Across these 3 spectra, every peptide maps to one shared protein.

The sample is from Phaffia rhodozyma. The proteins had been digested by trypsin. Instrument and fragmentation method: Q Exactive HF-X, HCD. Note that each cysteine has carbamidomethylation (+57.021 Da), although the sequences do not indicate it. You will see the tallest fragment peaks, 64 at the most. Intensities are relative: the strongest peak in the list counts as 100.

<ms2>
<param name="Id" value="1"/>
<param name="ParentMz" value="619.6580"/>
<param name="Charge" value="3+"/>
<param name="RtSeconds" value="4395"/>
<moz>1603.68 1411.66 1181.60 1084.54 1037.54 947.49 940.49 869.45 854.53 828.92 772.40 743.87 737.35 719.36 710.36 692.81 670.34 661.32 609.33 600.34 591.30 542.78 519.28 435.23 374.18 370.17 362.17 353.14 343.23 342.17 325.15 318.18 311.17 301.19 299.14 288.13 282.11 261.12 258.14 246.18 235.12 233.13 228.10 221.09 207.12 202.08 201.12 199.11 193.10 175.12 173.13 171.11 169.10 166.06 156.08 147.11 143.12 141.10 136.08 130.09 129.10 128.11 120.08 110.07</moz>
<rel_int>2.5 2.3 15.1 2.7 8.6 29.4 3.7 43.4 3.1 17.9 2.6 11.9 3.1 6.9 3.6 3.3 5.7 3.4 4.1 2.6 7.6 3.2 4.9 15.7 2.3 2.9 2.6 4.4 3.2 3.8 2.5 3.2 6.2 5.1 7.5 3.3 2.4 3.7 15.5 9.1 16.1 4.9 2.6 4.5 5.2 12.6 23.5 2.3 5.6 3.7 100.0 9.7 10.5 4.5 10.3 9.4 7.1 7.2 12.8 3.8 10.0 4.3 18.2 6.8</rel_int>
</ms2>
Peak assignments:
* 147.11 = y1 +K
* 246.18 = y2 +V
* 737.35 = y6
* 947.49 = y8 +PI
* 1084.54 = y9 +H
* 542.78 = y9 2+
* 1181.60 = y10 +P
* 591.30 = y10 2+
* 670.34 = y12 2+ +SA
* 743.87 = y13 2+ +F
* 828.92 = y15 2+ +GL
* 201.12 = b2 +TV
* 258.14 = b3 +G
* 129.10 = y1-H2O
* 130.09 = y1-NH3
* 869.45 = y16-H2O 2+
* 173.13 = a2
* 141.10 = int AP-CO
* 143.12 = int GL-CO
* 169.10 = int AP
* 171.11 = int GL
* 207.12 = int PH-CO
* 235.12 = int PH
* 318.18 = int GLF
* 110.07 = Imm-H
* 120.08 = Imm-F
Best match: TVGLFSAPHPITCTEVK [99%]
Likely co-fragmented peptide: SNPAPYSSFLR [z=2] - y1 175.12, b2 202.08, b3 299.14, b4 370.17, y5 609.33, y6 772.40, y8 940.49, y9 1037.54

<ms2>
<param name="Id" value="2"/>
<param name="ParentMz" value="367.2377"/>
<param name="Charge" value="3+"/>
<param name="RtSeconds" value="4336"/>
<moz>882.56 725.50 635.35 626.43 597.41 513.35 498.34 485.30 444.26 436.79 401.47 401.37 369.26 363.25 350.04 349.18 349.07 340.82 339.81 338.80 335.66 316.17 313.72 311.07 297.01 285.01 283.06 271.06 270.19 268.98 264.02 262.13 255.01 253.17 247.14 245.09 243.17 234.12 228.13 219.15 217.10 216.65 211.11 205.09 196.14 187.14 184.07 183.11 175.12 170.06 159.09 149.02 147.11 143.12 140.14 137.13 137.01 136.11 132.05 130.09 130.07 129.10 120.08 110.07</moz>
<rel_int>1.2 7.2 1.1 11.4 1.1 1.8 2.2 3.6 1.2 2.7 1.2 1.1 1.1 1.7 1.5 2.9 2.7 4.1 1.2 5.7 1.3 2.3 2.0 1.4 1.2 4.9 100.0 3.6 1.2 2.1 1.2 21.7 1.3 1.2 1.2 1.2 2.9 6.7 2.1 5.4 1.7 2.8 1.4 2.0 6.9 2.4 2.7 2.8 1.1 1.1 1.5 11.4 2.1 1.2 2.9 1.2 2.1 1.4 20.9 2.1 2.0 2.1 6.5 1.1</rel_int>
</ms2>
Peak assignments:
* 147.11 = y1 +K
* 513.35 = y4 +RPL
* 626.43 = y5 +L
* 313.72 = y5 2+
* 725.50 = y6 +V
* 363.25 = y6 2+
* 436.79 = y7 2+ +F
* 228.13 = b2 +LN
* 129.10 = y1-H2O
* 130.09 = y1-NH3
* 485.30 = y8-NH3 2+
* 211.11 = b2-NH3
* 120.08 = Imm-F
Best match: LNFVLRPLK [99%]

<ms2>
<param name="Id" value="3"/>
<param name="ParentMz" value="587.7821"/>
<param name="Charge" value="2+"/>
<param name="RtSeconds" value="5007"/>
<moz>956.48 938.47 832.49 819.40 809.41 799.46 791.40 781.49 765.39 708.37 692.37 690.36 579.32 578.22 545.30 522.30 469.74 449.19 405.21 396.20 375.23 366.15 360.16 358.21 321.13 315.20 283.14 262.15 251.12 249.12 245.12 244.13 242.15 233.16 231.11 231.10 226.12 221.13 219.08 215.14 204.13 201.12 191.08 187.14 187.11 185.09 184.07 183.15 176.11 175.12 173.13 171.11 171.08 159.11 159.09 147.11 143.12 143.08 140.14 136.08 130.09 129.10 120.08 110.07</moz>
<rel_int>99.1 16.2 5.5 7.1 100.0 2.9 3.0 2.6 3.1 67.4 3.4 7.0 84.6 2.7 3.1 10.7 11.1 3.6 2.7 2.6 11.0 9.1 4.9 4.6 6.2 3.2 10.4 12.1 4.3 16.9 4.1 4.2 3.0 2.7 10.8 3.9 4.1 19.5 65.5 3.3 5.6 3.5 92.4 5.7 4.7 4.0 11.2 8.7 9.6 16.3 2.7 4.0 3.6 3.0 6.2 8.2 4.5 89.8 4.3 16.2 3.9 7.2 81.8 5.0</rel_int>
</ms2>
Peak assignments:
* 175.12 = y1 +R
* 262.15 = y2 +S
* 375.23 = y3 +L
* 522.30 = y4 +F
* 579.32 = y5 +G
* 708.37 = y6 +E
* 809.41 = y7 +T
* 405.21 = y7 2+
* 956.48 = y8 +F
* 219.08 = b2 +SM
* 366.15 = b3 +F
* 245.12 = y2-NH3
* 358.21 = y3-NH3
* 690.36 = y6-H2O
* 791.40 = y7-H2O
* 396.20 = y7-H2O 2+
* 938.47 = y8-H2O
* 469.74 = y8-H2O 2+
* 449.19 = b4-H2O
* 578.22 = b5-H2O
* 191.08 = a2
* 173.13 = int LS-CO
* 201.12 = int LS
* 221.13 = int FT-CO
* 231.10 = int TE
* 231.11 = int FT-H2O
* 249.12 = int FT
* 120.08 = Imm-F
Best match: SMFTEGFLSR [99%]

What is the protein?
glutamine--tRNA ligase (A0A0F7SI40).

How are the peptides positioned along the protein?
SMFTEGFLSR (224-233), LNFVLRPLK (573-581), TVGLFSAPHPITCTEVK (640-656).

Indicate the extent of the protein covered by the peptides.
That is 36 of 848 residues, so 4%.